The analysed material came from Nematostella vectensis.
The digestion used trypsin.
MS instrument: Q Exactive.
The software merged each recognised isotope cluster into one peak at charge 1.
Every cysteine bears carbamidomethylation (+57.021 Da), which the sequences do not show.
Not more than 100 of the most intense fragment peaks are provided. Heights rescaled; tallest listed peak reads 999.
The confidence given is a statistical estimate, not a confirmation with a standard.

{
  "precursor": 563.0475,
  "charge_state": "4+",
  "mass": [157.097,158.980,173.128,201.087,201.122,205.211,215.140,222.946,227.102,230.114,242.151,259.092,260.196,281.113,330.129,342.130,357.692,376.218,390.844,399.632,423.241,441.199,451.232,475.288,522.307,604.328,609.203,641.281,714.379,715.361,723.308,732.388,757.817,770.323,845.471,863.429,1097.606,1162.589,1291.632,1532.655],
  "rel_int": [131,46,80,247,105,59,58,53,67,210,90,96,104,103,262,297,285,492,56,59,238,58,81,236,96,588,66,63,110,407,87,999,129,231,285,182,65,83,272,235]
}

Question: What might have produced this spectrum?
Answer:
1. VKFFPEDVAEELIQEVTQK - 0.99

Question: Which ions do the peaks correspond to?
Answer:
* 376.218 = y3
* 475.288 = y4
* 604.328 = y5
* 732.388 = y6
* 845.471 = y7
* 423.241 = y7^2
* 522.307 = b4
* 863.429 = b7
* 714.379 = y6-H2O
* 715.361 = y6-NH3
* 357.692 = y6-H2O^2
* 173.128 = internal VT-CO
* 201.087 = internal AE
* 201.122 = internal VT
* 227.102 = internal PE
* 230.114 = internal TQ
* 242.151 = internal IQ
* 259.092 = internal EE
* 330.129 = internal AEE
* 342.130 = internal PED
* 441.199 = internal PEDV
* 641.281 = internal PEDVAE